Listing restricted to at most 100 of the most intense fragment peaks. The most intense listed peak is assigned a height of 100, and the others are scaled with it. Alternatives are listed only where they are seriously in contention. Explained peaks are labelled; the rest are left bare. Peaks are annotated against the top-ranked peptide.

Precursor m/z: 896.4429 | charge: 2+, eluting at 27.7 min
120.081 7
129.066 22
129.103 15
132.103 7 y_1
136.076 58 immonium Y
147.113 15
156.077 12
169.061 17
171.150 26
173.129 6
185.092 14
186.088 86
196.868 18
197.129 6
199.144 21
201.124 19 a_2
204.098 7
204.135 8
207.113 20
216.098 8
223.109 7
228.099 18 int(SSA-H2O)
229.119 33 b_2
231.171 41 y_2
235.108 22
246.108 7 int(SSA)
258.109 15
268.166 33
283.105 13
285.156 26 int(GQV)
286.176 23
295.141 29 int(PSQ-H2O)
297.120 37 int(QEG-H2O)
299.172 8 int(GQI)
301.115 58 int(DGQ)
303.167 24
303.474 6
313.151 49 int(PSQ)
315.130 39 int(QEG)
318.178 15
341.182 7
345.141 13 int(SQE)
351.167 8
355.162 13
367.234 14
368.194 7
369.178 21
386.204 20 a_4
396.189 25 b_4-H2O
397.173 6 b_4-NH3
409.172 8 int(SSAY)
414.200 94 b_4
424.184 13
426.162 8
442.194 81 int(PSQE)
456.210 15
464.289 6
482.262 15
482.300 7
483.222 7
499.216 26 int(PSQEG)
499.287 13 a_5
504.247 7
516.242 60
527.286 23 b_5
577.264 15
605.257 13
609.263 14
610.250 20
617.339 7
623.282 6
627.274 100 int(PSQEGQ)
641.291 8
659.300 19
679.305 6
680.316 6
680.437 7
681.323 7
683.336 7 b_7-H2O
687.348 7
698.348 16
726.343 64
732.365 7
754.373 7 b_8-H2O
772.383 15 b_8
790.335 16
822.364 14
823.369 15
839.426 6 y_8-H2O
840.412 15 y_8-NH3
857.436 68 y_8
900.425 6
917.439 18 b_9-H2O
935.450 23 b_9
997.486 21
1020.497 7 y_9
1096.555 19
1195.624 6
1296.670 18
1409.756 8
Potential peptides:
1) LDGQISSAYPSQEGQVL [fairly confident, 90%]
Mods: none
Molecular formula: C77H122N20O29
Monoisotopic mass: 1790.8687 Da
Mass error: +1.4 ppm
Matched intensity: 50%
Cleavages seen: 7 of 16
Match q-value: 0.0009
Source protein: Pancreatic adenocarcinoma up-regulated factor (ZG16B, Q96DA0)
Location: 112-128
Observed mass: 1790.871 Da
Peptide ends: one end was not made by the enzyme
Residues whose order the peaks leave open: L1-D2, G3-Q4, S6-A8, P10-Q15

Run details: Species: Homo sapiens. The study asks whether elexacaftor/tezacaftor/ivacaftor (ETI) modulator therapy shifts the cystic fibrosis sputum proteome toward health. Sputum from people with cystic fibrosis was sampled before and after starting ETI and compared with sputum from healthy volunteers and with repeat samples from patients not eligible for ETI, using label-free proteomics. Conditions of this sample: material: sputum. Protease for the digest: trypsin. These spectra were measured on Q Exactive HF.